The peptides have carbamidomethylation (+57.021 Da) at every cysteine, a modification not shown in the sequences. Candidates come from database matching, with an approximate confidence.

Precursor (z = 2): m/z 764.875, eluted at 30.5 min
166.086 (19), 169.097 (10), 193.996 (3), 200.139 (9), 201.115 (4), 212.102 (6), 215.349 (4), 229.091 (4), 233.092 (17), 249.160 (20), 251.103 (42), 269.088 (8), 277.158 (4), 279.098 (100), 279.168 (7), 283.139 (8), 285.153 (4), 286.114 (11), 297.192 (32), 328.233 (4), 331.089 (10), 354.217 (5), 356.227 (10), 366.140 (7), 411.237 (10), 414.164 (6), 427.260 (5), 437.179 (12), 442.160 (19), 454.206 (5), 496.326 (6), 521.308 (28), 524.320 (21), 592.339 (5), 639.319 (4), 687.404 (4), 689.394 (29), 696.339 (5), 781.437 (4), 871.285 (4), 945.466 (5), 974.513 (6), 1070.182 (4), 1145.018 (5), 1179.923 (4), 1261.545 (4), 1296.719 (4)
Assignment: YDYIGNNPAKGGLF, near certain
Modifications: none | Theoretical neutral mass: 1527.7358 Da | Bond coverage: 8 of 13 | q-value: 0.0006 | Neutral mass: 1527.735 Da | Order not shown by the fragments: Y1-D2, G5-N7, K10-G12
What each peak is: 279.098 = b2, 251.103 = a2, 297.192 = PAK internal, 689.394 = y7, 521.308 = y5, 524.320 = PAKGGL internal, 442.160 = b3, 166.086 = y1, 286.114 = GNN internal, 411.237 = NPAK internal, 169.097 = PA internal, 356.227 = KGGL internal, 200.139 = AK internal, 283.139 = NPA internal, 279.168 = y2, 974.513 = y10, 212.102 = NP internal, 414.164 = a3, 592.339 = y6, 285.153 = IGN internal, 229.091 = NN internal

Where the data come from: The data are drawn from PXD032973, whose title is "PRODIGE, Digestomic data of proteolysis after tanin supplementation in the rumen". Species of origin: Medicago x varia. Measurement was carried out with no protease digestion.